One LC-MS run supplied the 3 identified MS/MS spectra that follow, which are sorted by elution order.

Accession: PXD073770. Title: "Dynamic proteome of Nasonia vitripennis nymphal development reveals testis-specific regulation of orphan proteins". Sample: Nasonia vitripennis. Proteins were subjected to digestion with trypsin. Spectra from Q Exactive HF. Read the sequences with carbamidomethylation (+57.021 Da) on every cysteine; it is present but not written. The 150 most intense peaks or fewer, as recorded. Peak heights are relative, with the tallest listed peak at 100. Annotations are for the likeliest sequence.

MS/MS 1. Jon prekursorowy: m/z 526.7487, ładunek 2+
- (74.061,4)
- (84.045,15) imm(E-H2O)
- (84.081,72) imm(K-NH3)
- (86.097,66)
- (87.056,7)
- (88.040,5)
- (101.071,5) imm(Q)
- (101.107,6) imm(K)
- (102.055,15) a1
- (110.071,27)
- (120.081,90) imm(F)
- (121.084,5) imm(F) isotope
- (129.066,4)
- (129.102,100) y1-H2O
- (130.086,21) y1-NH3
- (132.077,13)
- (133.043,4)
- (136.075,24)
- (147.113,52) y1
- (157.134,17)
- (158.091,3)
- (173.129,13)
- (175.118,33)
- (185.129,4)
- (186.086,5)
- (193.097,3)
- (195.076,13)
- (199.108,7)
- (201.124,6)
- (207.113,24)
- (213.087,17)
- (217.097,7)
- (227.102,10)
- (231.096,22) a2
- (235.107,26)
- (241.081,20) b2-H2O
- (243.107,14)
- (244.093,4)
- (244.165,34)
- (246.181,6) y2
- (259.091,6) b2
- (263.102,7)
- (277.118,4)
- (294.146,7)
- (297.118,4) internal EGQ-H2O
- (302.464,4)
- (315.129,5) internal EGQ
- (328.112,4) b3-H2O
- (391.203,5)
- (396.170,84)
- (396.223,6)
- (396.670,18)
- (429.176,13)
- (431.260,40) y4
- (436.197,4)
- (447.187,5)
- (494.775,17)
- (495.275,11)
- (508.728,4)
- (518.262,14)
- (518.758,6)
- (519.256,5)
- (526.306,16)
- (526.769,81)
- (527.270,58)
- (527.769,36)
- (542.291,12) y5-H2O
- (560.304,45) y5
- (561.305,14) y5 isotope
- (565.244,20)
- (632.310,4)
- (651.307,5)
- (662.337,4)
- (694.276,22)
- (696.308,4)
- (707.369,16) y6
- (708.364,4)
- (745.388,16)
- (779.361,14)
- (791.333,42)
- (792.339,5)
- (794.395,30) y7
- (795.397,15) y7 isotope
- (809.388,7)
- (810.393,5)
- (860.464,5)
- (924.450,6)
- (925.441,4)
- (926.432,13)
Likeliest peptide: EESFEGQVK - 99%

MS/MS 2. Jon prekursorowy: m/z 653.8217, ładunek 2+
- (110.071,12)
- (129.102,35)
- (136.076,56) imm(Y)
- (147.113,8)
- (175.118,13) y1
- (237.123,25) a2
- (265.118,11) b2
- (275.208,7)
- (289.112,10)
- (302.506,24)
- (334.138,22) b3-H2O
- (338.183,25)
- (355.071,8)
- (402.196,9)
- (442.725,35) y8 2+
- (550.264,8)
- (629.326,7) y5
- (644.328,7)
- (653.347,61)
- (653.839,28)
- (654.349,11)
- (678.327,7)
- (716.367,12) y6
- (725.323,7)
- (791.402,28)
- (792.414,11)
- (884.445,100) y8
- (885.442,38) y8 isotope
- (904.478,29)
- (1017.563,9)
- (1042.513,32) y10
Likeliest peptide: YTSAPASPEVER - 90%

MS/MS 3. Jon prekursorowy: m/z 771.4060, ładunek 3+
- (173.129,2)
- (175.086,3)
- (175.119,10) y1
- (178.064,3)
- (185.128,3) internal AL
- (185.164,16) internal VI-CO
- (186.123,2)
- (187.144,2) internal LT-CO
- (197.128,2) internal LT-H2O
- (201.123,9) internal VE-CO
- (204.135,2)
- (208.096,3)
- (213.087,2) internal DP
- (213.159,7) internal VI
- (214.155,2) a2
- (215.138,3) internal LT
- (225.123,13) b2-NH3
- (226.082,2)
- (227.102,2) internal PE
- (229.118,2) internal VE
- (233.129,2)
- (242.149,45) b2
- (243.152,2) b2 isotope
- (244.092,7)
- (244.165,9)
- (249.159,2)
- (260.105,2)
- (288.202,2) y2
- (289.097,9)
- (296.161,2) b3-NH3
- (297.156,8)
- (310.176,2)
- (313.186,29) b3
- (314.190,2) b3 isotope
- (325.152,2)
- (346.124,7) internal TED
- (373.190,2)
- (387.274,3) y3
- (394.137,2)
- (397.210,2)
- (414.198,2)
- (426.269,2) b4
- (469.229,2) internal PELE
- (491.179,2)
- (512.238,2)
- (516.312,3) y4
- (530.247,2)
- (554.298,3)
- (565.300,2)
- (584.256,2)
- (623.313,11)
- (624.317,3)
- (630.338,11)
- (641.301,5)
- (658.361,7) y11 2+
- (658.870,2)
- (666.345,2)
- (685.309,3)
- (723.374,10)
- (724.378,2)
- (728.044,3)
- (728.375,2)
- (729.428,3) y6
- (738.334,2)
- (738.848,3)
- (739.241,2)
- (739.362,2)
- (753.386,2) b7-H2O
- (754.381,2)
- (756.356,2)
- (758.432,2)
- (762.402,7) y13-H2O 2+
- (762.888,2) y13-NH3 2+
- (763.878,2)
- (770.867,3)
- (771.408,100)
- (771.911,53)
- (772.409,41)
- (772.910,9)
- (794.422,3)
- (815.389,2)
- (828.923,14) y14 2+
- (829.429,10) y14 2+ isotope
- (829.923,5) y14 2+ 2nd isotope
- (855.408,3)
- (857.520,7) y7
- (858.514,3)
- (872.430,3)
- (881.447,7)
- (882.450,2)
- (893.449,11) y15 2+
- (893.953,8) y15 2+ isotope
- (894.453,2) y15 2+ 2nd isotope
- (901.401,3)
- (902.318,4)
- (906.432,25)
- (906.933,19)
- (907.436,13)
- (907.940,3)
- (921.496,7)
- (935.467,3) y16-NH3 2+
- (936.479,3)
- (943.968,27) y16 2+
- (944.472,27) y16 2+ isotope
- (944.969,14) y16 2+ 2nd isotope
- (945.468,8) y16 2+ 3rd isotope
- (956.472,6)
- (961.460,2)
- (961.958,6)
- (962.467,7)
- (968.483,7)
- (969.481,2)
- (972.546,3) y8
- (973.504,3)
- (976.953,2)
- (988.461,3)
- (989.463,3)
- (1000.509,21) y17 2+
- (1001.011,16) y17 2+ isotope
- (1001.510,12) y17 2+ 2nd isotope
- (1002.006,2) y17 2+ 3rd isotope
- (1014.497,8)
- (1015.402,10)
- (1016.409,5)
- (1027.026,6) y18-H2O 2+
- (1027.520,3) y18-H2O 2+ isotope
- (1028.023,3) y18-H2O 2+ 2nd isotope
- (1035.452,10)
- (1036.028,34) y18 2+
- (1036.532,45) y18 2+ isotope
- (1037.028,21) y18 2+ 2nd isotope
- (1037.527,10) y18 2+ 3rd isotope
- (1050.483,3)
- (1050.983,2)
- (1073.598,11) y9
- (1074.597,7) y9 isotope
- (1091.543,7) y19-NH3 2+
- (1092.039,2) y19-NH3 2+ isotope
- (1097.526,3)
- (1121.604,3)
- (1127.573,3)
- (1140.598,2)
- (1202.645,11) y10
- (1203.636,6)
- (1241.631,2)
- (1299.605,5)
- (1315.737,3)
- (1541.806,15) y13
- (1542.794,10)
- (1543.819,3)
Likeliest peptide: LQALTEDPELETDKNVEVIR - 99%